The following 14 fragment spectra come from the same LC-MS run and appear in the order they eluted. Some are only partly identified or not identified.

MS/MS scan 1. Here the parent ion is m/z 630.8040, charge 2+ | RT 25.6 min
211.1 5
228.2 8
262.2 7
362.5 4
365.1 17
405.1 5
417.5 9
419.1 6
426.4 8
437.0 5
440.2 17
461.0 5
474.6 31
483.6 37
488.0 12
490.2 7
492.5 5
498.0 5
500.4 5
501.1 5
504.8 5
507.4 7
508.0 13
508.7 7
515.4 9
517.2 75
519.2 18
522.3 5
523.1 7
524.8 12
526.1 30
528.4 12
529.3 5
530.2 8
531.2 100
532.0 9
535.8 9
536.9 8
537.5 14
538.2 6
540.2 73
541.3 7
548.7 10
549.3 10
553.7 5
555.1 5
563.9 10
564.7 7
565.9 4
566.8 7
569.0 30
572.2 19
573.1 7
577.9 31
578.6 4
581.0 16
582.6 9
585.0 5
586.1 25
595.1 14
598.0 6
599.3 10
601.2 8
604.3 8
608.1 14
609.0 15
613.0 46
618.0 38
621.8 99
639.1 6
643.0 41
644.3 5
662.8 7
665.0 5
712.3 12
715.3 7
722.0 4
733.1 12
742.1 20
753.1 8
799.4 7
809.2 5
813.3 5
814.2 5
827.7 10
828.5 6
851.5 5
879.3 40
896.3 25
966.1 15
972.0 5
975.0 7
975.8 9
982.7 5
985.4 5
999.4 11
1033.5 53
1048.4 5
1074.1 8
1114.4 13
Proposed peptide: VQHYDVHSLY (prob. 0.99)
Labelled peaks: y4 = 519.2 | y5 = 618.0 | y6 = 733.1 | y7 = 896.3 | y8 = 1033.5 | y8(2+) = 517.2 | b2 = 228.2 | b3 = 365.1 | b5 = 643.0 | b6 = 742.1 | b7 = 879.3 | b8(2+) = 483.6 | b9(2+) = 540.2 | y4-H2O = 501.1 | y6-H2O = 715.3 | b2-NH3 = 211.1 | p-H2O(2+) = 621.8

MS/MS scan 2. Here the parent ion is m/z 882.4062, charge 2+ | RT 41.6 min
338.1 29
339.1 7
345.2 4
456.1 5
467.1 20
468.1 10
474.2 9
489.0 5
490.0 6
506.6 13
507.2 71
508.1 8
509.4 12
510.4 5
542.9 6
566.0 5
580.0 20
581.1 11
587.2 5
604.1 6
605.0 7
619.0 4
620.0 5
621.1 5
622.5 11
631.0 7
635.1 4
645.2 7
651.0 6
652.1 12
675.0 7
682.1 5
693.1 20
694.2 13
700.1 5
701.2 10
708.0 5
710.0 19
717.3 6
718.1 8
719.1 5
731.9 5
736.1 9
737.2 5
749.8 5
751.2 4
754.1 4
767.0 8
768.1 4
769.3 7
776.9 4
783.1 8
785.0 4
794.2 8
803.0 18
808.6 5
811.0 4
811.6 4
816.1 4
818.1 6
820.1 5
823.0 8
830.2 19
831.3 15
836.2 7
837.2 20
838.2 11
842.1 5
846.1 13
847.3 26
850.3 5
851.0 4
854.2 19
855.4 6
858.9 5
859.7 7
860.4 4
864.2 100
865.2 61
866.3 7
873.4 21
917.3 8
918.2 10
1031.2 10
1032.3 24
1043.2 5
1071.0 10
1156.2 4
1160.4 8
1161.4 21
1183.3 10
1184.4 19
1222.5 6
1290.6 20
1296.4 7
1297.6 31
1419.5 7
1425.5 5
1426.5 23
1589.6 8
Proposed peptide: TGWEEENSHLIEYR with an M+1 precursor (prob. 0.95)
Labelled peaks: y2 = 338.1 | y3 = 467.1 | y4 = 580.0 | y5 = 693.1 | y6 = 830.2 | y7 = 917.3 | y8 = 1031.2 | y9 = 1160.4 | y10(2+) = 645.2 | y11(2+) = 710.0 | y12(2+) = 803.0 | b4 = 474.2 | b7 = 846.1 | b10 = 1183.3 | b11 = 1296.4 | b12 = 1425.5 | y8-H2O(2+) = 507.2 | b4-H2O = 456.1 | a7 = 818.1

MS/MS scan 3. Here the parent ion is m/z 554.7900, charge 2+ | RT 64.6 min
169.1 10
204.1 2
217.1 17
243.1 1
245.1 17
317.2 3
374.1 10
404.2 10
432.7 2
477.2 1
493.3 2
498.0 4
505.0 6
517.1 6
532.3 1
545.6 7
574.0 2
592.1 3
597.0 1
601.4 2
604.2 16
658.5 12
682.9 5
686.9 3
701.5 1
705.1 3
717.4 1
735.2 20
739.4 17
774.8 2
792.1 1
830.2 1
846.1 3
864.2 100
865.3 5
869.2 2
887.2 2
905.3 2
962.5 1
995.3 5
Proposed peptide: LMEMSISLGK (prob. 0.99)
Labelled peaks: y2 = 204.1 | y3 = 317.2 | y4 = 404.2 | y5 = 517.1 | y6 = 604.2 | y7 = 735.2 | y8 = 864.2 | y8(2+) = 432.7 | y9 = 995.3 | y9(2+) = 498.0 | b2 = 245.1 | b3 = 374.1 | b4 = 505.0 | b5 = 592.1 | b6 = 705.1 | b8 = 905.3 | a2 = 217.1 | p-H2O(2+) = 545.6 | y8 iso1 = 865.3

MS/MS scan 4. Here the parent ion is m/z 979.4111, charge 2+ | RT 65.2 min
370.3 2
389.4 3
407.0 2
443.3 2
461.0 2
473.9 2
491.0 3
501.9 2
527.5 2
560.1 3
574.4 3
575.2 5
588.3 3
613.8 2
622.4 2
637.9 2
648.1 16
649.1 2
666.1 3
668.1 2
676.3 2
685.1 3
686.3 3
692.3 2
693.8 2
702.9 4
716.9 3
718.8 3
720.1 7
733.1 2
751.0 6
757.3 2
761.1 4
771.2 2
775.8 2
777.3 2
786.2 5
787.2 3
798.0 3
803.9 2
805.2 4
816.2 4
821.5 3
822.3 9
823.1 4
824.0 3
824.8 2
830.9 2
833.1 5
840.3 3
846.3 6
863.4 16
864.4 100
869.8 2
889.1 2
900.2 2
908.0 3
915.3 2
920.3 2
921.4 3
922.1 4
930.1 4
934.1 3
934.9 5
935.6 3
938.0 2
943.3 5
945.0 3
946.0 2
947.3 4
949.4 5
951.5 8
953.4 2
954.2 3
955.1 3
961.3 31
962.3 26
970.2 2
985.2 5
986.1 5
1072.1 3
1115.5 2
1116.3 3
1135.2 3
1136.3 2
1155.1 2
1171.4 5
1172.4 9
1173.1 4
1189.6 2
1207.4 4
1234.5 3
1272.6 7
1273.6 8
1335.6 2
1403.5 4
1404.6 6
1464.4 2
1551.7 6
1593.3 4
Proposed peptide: FMQFMTGEYAQEEM(+15.99)AK with an M+1 precursor (prob. 0.45) or FMQ(+0.98)FMTGEYAQEEM(+15.99)AK (prob. 0.20) or FMQFMTGEYAQ(+0.98)EEM(+15.99)AK (prob. 0.10) or something else (prob. 0.25)
Labelled peaks under the best match: y7 = 822.3 | y8 = 985.2 | y10 = 1171.4 | y12 = 1403.5 | b3 = 407.0 | b5 = 685.1 | b6 = 786.2 | y7-NH3 = 805.2 | b5-NH3 = 668.1 | b8-H2O = 954.2 | b6 iso1 = 787.2

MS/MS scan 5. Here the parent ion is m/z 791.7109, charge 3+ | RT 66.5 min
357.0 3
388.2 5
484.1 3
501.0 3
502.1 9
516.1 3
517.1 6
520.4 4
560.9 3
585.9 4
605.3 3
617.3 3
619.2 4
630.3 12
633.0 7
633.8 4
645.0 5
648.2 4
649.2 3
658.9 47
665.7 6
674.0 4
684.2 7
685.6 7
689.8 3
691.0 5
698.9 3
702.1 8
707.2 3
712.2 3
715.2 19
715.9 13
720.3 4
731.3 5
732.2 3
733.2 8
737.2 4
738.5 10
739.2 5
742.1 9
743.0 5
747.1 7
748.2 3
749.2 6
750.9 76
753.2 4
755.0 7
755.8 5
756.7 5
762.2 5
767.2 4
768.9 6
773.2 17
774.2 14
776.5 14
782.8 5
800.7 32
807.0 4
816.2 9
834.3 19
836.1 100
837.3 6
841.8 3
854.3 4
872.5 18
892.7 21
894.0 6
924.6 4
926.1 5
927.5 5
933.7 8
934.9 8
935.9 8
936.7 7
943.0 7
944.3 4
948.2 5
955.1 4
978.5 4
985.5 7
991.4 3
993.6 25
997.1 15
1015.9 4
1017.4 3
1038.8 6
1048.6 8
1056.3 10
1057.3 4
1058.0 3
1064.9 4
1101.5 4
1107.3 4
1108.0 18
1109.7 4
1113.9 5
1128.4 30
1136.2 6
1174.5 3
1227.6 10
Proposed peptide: TGC(+125.05)DSLAVAIGNQHGVYTSEPK with an M+1 precursor (prob. 0.99)
Labelled peaks: y9 = 1017.4 | y11(2+) = 630.3 | y12(2+) = 658.9 | y13(2+) = 715.2 | y14(2+) = 750.9 | y15(2+) = 800.7 | y16(2+) = 836.1 | y17(2+) = 892.7 | y18(2+) = 935.9 | y19(2+) = 993.6 | y20(2+) = 1108.0 | b4 = 502.1 | b7 = 773.2 | b8 = 872.5 | b12 = 1227.6 | y10-NH3 = 1128.4 | b16-H2O(2+) or b16-NH3(2+) = 816.2 | b10 or b20-H2O(2+) = 1056.3

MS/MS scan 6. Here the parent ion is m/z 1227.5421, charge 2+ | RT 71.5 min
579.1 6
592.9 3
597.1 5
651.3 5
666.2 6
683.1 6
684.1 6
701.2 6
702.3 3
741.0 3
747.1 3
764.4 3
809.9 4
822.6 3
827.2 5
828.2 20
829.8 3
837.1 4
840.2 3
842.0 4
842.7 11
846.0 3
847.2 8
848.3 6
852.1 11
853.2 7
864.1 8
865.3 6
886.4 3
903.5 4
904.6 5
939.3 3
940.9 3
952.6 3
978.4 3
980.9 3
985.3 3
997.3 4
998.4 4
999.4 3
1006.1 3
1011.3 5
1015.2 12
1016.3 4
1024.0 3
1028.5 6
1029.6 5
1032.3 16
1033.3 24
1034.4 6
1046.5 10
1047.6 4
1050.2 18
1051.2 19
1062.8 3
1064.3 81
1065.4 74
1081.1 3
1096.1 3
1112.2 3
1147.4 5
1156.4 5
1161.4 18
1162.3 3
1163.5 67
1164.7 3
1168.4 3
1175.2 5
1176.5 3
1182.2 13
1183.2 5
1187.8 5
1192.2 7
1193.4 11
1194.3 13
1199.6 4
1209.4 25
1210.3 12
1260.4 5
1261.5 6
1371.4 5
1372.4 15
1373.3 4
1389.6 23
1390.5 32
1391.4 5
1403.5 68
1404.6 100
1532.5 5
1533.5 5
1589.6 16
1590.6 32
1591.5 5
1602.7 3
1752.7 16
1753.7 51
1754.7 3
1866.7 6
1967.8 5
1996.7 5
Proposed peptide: AGDNETIYGEPLEPDSADEFQR with an M+1 precursor (prob. 0.90)
Labelled peaks: y4 = 579.1 | y7 = 852.1 | y9 = 1064.3 | y10 = 1193.4 | y12 = 1403.5 | y13 = 1532.5 | y14 = 1589.6 | y15 = 1752.7 | y20(2+) = 1163.5 | b7 = 701.2 | b8 = 864.1 | b10 = 1050.2 | b11 = 1147.4 | b12 = 1260.4 | b13 = 1389.6 | b7-H2O = 683.1 | b7-NH3 = 684.1 | b8-NH3 = 847.2 | b10-H2O = 1032.3 | b10-NH3 = 1033.3 | b13-H2O = 1371.4 | b13-NH3 = 1372.4 | y7 iso1 = 853.2 | b10-NH3 iso1 = 1034.4 | b13-NH3 iso1 = 1373.3 | y13 iso1 = 1533.5

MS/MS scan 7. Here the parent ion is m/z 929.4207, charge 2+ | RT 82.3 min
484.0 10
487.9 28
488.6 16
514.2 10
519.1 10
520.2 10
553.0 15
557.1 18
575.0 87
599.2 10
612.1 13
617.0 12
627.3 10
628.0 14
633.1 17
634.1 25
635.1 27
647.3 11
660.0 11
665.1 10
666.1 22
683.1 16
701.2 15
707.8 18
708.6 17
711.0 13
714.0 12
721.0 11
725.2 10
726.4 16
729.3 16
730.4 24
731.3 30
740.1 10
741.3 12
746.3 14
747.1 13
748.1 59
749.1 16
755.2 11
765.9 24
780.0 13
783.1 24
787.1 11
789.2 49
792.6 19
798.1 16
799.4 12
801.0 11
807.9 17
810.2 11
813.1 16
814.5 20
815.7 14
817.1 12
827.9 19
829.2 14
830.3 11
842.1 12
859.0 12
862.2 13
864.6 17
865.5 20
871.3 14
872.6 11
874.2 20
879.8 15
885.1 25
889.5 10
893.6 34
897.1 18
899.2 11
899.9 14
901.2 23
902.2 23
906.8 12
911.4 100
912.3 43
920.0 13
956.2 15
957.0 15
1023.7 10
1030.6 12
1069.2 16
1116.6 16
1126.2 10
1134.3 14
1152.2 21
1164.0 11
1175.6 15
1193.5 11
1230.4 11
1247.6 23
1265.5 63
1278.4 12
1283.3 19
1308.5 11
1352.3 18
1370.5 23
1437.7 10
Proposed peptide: N(+0.98)GTFEDYQLTISPDEK (prob. 0.98)
Labelled peaks: y4 = 487.9 | y5 = 575.0 | y7 = 789.2 | y10 = 1193.5 | y11 = 1308.5 | b6 = 665.1 | b7 = 827.9 | b8 = 956.2 | b9 = 1069.2 | b11 = 1283.3 | b10-H2O = 1152.2 | b11-H2O = 1265.5 | b12-H2O = 1352.3

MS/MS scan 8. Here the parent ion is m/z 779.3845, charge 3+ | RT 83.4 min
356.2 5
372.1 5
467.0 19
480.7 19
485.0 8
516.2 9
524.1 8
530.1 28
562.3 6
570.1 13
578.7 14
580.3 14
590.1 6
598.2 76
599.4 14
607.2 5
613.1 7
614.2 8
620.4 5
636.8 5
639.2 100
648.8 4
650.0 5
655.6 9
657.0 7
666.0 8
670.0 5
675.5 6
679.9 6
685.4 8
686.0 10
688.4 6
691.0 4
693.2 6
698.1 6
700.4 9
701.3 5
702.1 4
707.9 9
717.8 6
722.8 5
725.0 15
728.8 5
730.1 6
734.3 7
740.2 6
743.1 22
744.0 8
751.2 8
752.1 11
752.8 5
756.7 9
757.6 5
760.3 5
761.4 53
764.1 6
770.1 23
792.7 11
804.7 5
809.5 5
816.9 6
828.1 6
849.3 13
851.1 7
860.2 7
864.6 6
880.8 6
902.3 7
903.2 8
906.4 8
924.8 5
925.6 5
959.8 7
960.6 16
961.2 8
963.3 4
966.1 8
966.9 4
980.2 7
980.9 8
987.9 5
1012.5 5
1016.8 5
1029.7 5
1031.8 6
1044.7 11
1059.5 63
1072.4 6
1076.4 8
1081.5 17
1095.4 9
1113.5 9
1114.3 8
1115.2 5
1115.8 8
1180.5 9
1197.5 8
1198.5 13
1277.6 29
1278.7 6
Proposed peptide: ALTHGHLDDVPVDDVLDFETK (prob. 0.99)
Labelled peaks: y4 = 524.1 | y9 = 1081.5 | y10 = 1180.5 | y11 = 1277.6 | y19(2+) = 1076.4 | b9 = 960.6 | b9(2+) = 480.7 | b10 = 1059.5 | b10(2+) = 530.1 | b11(2+) = 578.7 | b13(2+) = 686.0 | b15(2+) = 792.7 | b16(2+) = 849.3 | b20(2+) = 1095.4 | y5 or y11(2+) = 639.2 | y11 iso1 = 1278.7

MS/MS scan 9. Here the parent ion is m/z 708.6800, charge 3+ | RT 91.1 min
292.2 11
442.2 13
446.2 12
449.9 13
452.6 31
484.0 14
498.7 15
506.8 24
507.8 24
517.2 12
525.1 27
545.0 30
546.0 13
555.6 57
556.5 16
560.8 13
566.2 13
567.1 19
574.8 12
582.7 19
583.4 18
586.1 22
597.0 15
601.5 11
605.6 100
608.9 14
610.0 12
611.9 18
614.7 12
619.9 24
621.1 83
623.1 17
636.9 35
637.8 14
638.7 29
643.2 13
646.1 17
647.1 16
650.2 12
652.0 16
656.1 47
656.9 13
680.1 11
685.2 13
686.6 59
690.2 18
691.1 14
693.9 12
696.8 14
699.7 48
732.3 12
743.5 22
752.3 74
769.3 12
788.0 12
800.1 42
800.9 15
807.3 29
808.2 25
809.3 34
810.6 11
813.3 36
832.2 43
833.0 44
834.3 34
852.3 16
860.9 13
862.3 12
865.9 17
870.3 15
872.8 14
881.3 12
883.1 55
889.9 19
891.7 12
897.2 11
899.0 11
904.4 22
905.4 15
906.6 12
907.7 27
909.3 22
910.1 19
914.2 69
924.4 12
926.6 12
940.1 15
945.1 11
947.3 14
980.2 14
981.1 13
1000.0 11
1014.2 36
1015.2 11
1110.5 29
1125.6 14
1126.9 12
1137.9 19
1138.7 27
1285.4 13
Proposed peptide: N(+0.98)GYQHVITPVMMNLNTYK (prob. 0.90)
Labelled peaks: y4 = 525.1 | y6 = 752.3 | y7 = 883.1 | y8 = 1014.2 | y10(2+) = 605.6 | y11(2+) = 656.1 | b7 = 813.3 | b8 = 914.2 | b10 = 1110.5 | b10(2+) = 555.6 | b11(2+) = 621.1 | b12(2+) = 686.6 | b14(2+) = 800.1 | y8 iso1 = 1015.2

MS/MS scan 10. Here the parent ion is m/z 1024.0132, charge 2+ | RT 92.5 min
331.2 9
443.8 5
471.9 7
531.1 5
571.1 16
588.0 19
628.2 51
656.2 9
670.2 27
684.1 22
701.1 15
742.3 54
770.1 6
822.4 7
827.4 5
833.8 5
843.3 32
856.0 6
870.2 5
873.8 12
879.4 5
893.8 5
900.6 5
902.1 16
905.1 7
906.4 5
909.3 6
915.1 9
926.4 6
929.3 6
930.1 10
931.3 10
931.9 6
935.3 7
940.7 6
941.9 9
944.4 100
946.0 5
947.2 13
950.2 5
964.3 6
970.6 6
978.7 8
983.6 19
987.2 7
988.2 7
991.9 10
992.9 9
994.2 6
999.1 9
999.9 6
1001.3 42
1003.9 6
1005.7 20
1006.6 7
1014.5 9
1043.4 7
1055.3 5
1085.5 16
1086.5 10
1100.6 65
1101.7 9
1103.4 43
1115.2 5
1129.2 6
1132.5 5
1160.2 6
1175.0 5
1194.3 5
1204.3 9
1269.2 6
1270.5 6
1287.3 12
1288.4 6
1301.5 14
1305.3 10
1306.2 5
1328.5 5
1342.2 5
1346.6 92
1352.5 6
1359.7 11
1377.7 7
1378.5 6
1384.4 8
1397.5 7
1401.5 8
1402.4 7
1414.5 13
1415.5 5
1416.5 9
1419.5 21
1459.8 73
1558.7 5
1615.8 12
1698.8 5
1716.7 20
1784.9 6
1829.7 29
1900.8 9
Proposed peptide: AN(+0.98)DM(+15.99)GVIC(+125.05)GVTTNPSLIAK with an M+1 precursor (prob. 0.85) or something else (prob. 0.15)
Labelled peaks: y3 = 331.2 | y5 = 531.1 | y6 = 628.2 | y7 = 742.3 | y8 = 843.3 | y9 = 944.4 | y10 = 1043.4 | y11 = 1100.6 | y12 = 1328.5 | b8 = 946.0 | y9-H2O = 926.4 | b6-NH3 = 588.0 | b7-NH3 = 701.1 | b8-NH3 = 929.3 | b12-NH3 = 1287.3 | b13-NH3 = 1401.5 | p-H2O(2+) = 1014.5 | y11 iso1 = 1101.7 | b12-NH3 iso1 = 1288.4 | b13-NH3 iso1 = 1402.4

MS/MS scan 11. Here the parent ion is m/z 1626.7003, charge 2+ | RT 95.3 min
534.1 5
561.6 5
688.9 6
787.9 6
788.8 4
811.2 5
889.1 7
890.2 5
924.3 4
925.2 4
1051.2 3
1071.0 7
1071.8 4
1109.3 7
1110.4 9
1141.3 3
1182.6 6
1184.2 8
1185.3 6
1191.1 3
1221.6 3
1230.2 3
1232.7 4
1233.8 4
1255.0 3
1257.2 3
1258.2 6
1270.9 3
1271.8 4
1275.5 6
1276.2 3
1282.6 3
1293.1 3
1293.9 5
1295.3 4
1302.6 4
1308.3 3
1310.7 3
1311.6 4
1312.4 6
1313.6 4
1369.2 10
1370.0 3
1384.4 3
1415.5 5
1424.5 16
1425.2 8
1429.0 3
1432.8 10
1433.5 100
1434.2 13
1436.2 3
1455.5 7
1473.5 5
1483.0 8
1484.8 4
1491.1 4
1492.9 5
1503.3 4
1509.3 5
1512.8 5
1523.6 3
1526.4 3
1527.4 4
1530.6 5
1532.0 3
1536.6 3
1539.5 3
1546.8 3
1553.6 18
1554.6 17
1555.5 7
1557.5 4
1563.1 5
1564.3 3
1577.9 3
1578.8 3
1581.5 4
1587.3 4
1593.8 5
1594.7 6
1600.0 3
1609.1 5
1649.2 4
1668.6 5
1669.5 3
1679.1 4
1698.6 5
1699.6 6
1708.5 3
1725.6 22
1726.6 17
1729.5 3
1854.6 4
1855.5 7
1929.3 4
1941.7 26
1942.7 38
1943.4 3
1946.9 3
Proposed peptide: GETVPYGTDYNISEGDSC(+125.05)EGYTVQALDSR with an M+1 precursor (prob. 0.75) or GETVPYGTDYN(+0.98)ISEGDSC(+125.05)EGYTVQALDSR (prob. 0.25)
Labelled peaks under the best match: y10 = 1109.3 | y13 = 1553.6 | y14 = 1668.6 | y15 = 1725.6 | y16 = 1854.6 | y17 = 1941.7 | y25(2+) = 1433.5 | b14 = 1526.4 | b16 = 1698.6 | y15-NH3 = 1708.5 | a13 = 1369.2 | y25-H2O(2+) or y25-NH3(2+) = 1424.5 | y13 iso1 = 1554.6 | y14 iso1 = 1669.5 | b16 iso1 = 1699.6 | y15 iso1 = 1726.6 | y17 iso1 = 1942.7

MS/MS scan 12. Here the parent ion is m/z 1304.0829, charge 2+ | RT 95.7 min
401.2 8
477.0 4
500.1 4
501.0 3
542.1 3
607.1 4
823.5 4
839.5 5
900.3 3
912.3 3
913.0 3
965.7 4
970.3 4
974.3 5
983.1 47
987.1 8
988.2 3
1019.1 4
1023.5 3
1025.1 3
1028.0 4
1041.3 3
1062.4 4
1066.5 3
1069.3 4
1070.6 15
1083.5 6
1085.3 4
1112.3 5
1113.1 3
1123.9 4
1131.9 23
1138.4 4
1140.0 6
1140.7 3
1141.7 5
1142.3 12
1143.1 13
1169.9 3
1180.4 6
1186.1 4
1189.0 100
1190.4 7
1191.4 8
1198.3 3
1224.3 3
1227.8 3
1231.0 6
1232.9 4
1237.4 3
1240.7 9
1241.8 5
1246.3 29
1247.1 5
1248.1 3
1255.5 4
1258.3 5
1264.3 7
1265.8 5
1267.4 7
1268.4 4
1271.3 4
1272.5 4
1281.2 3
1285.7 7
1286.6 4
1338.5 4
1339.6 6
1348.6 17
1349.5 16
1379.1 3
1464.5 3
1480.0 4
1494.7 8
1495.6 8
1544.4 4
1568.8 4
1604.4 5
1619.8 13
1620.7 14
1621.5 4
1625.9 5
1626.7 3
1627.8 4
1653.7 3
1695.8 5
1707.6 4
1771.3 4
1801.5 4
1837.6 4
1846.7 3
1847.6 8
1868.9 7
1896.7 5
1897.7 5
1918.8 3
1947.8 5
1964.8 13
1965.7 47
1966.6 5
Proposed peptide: DDN(+0.98)PSLPPFERPEAEAMC(+125.05)TSFK (prob. 0.85) or DDNPSLPPFERPEAEAMC(+125.05)TSFK with an M+1 precursor (prob. 0.05)
Labelled peaks under the best match: y7 = 912.3 | y8 = 1041.3 | y12 = 1494.7 | y16 = 1964.8 | y16(2+) = 983.1 | y19(2+) = 1131.9 | y20(2+) = 1189.0 | y21(2+) = 1246.3 | b15 = 1695.8 | y16-NH3 = 1947.8 | b12-H2O = 1348.6 | b12-H2O iso1 = 1349.5

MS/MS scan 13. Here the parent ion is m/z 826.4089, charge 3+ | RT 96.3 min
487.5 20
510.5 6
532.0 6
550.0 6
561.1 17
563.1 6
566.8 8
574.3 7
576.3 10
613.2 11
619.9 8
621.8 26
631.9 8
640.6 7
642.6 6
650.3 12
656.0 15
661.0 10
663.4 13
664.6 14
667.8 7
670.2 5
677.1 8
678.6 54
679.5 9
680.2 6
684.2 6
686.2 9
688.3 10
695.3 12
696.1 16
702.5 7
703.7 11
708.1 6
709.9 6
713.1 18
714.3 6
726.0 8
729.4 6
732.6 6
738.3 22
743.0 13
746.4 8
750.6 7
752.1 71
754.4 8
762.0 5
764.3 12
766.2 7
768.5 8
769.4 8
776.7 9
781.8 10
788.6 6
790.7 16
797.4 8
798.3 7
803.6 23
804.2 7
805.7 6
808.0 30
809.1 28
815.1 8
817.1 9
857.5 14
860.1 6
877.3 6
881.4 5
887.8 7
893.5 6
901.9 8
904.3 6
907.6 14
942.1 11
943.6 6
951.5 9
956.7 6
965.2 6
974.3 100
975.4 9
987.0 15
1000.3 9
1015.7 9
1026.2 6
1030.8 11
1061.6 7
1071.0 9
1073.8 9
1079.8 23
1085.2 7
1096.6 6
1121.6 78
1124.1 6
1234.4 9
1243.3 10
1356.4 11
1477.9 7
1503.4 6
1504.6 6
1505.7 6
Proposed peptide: GINHGYAGMVAGDIFPLTSASVGDK (prob. 0.99)
Labelled peaks: y6 = 576.3 | y7 = 663.4 | y8 = 764.3 | y9 = 877.3 | y10 = 974.3 | y11 = 1121.6 | y12 = 1234.4 | y14(2+) = 703.7 | b7 = 713.1 | b10 = 1000.3 | b13 = 1243.3 | b14 = 1356.4 | b14(2+) = 678.6 | b17(2+) = 857.5 | b19(2+) = 951.5 | b20(2+) = 987.0 | b21(2+) = 1030.8 | b13-H2O(2+) = 613.2 | b15(2+) or b8-H2O = 752.1 | b7 iso1 = 714.3 | y10 iso1 = 975.4

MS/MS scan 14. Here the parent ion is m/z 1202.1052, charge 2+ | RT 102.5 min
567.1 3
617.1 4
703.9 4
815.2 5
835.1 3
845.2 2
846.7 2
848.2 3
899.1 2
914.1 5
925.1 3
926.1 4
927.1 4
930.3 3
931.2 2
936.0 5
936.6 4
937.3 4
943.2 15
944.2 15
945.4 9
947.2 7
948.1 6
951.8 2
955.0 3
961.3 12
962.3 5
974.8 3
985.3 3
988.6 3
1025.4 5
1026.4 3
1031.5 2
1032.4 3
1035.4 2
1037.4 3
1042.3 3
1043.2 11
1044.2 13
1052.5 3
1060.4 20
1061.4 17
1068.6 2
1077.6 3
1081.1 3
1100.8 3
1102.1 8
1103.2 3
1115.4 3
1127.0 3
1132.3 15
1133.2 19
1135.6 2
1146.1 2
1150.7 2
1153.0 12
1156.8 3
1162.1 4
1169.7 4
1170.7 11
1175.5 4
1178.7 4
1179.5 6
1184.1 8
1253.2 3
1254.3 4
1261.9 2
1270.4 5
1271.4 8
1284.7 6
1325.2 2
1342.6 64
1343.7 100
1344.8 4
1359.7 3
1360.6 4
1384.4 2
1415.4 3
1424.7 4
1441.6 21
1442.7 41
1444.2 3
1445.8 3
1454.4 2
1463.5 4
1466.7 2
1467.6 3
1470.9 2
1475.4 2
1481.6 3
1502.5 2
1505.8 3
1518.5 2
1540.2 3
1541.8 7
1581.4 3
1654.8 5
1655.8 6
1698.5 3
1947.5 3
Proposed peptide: EVINEYNVVPLPVTMSEQQGR with an M+1 precursor (prob. 0.85) or something else (prob. 0.15)
Labelled peaks: y5 = 617.1 | y9 = 1035.4 | y10 = 1132.3 | y12 = 1342.6 | y13 = 1441.6 | y15 = 1654.8 | b8 = 961.3 | b9 = 1060.4 | b13 = 1466.7 | y10-NH3 = 1115.4 | b5-H2O = 567.1 | b7-NH3 = 845.2 | b8-H2O = 943.2 | a9 = 1032.4 | b8 iso1 = 962.3 | b9 iso1 = 1061.4 | y15 iso1 = 1655.8

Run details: Peptides were produced with trypsin as the protease. Data were collected with CID fragmentation on Orbitrap Fusion Lumos. Fragment m/z values are accurate only to about 0.5.